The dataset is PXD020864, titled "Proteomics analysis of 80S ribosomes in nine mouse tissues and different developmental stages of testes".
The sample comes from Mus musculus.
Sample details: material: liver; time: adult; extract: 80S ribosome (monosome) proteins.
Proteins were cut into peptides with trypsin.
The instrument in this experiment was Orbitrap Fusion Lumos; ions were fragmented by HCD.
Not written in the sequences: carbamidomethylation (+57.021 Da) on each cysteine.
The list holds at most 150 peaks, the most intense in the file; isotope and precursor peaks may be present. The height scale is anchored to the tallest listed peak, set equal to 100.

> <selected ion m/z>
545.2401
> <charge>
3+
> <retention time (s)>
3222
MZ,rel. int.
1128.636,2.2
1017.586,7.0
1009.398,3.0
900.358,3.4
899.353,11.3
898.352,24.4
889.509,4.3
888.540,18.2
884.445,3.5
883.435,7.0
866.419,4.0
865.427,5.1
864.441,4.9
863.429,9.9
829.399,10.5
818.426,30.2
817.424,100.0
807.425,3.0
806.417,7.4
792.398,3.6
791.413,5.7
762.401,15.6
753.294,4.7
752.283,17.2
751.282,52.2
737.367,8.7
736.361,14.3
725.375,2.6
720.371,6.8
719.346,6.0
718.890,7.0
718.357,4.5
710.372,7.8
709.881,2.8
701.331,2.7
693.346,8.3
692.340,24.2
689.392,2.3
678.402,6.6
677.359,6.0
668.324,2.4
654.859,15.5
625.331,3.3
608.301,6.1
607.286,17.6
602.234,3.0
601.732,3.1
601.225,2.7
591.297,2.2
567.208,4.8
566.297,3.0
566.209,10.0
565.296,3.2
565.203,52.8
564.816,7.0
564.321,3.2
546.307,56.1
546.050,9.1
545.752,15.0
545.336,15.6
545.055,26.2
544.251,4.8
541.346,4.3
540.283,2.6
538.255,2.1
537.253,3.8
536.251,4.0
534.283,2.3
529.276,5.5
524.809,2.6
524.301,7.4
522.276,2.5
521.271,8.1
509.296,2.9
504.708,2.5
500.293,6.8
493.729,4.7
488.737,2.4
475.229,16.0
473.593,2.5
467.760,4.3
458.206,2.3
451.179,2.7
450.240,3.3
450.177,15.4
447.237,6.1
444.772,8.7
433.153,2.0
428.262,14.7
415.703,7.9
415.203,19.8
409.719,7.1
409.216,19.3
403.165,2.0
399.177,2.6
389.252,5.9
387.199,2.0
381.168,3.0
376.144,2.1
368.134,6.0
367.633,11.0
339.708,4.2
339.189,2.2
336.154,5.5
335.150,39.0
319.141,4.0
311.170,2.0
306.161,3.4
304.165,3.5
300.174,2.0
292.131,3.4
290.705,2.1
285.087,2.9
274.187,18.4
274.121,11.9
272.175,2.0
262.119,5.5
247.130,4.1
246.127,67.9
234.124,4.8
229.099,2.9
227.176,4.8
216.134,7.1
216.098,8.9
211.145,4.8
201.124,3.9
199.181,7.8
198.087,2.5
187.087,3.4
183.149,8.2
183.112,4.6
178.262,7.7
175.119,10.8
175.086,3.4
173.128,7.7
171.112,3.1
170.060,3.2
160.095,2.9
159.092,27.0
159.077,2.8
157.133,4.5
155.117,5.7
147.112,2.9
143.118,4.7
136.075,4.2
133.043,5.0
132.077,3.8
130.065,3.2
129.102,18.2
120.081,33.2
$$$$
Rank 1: SKFSASQFWDDCR (99%)
Modified residues: only the fixed ones
Calculated mass: 1632.6991 Da
Error: -0.4 ppm
Share of listed intensity explained: 30%
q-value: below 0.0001
Protein: Long-chain fatty acid transport protein 2 (Slc27a2, O35488)
Organism: Mus musculus
Precursor neutral mass: 1632.698 Da
Order not shown by the fragments: S1-K2, F3-S4
Labelled peaks: 175.12 -> y1 | 335.15 -> y2 | 450.18 -> y3 | 565.20 -> y4 | 751.28 -> y5 | 376.14 -> y5^2+ | 898.35 -> y6 | 216.13 -> b2 | 450.24 -> b4 | 521.27 -> b5 | 608.30 -> b6 | 736.36 -> b7 | 883.44 -> b8 | 433.15 -> y3-NH3 | 367.63 -> y5-NH3^2+ | 504.71 -> y7-H2O^2+ | 718.36 -> b7-H2O | 865.43 -> b8-H2O | 120.08 -> immonium F | 133.04 -> immonium C(cam) | 159.09 -> immonium W | 160.10 -> immonium W iso1 | 336.15 -> y2 iso1 | 368.13 -> y5-NH3^2+ iso1 | 451.18 -> y3 iso1 | 522.28 -> b5 iso1 | 566.21 -> y4 iso1 | 567.21 -> y4 iso2 | 737.37 -> b7 iso1 | 752.28 -> y5 iso1 | 884.45 -> b8 iso1 | 899.35 -> y6 iso1 | 900.36 -> y6 iso2